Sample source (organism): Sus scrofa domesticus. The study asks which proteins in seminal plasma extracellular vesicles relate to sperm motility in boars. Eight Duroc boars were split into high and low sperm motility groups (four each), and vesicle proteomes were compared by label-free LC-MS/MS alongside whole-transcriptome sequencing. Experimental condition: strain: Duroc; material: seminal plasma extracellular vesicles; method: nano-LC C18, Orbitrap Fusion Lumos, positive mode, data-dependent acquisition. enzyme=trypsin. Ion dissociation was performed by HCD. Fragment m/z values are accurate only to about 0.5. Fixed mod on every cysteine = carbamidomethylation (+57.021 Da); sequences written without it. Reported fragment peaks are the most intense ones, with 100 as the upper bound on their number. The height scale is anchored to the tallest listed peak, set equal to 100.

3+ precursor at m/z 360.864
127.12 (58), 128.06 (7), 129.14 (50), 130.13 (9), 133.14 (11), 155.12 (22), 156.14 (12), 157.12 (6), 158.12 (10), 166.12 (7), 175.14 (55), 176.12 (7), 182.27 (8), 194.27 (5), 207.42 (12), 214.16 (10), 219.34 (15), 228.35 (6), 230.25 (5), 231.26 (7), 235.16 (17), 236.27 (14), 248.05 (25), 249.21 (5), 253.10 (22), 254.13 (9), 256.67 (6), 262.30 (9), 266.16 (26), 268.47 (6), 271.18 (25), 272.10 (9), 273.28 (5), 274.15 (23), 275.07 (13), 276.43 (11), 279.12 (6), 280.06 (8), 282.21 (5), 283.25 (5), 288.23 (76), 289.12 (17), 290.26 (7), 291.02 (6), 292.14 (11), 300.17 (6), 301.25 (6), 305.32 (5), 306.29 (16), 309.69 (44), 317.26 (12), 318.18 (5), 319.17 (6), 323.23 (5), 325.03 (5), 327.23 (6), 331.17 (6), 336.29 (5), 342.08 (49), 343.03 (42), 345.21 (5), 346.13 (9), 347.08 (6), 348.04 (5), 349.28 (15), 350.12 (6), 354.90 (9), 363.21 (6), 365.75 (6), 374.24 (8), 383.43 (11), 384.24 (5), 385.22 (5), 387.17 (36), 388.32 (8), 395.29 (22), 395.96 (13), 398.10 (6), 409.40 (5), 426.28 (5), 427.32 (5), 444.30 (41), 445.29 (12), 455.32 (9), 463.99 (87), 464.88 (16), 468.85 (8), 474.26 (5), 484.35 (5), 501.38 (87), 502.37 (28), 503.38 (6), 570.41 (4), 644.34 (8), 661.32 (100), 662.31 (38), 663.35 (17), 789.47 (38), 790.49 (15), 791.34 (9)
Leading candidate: GPHKCGGVLR (99%)
Modified residues: only the fixed ones | Chemical formula: C45H77N17O12S | Theoretical neutral mass: 1079.5658 Da | Explained intensity: 57% | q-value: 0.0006 | Order not shown by the fragments: none
Labelled peaks:
a2 127.12
b2 155.12
y1-NH3 158.12
y1 175.14
y2-NH3 271.18
b3-H2O 274.15
y2 288.23
b3 292.14
y8 3+ 309.69
b6 2+ 319.17
y6 2+ 331.17
y9 3+ 342.08
p-H2O 3+ 354.90
y3 387.17
y3 M+1 388.32
y7 2+ 395.29
y4-H2O 426.28
y4-NH3 427.32
y4 444.30
y4 M+1 445.29
y8 2+ 463.99
y5 501.38
y5 M+1 502.37
y6-NH3 644.34
y6 661.32
y6 M+1 662.31
y7 789.47
y7 M+1 790.49